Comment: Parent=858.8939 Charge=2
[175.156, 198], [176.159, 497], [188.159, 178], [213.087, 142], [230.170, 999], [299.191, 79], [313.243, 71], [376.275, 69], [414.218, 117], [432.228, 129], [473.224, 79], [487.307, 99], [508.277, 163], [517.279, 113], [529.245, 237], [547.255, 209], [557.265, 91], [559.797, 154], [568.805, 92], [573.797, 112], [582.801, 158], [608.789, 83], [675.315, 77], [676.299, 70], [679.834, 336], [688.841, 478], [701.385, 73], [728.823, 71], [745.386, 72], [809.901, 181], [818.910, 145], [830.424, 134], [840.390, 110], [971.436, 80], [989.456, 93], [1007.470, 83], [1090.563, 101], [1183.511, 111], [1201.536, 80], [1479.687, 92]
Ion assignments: 473.224 y4, 1090.563 y7, 557.265 b5(2+), 728.823 b8(2+), 414.218 b2-H3PO4, 529.245 b3-H3PO4, 508.277 b5-H3PO4(2+), 573.797 b6-H3PO4(2+), 679.834 b8-H3PO4(2+), 809.901 precursor-H3PO4(2+), 701.385 int. K[+229.1629]MPD, 230.170 tag ion
Candidate sequences:
* [+229.1629]-S[+79.9663]DDEK[+229.1629]MPDLE (confident)
Chemical formula: C63[13C]8H116N13[15N]2O29PS; Calculated monoisotopic mass: 1715.7731 Da; Precursor mass error: +0.1 ppm; Matched intensity: 40%; Backbone bonds with an ion: 4 of 9; Species: Homo sapiens

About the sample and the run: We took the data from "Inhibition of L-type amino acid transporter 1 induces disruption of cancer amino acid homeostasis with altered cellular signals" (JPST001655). Sample source (organism): Homo sapiens. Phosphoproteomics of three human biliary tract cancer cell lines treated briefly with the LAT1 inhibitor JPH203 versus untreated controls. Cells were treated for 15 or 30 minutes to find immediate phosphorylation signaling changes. Experimental condition: material: biliary tract cancer cells; strain: KKU-100; time: 30 min; extract: Fe(III)-IMAC phosphopeptide enrichment. Proteolysis: trypsin. These spectra were measured on Q Exactive.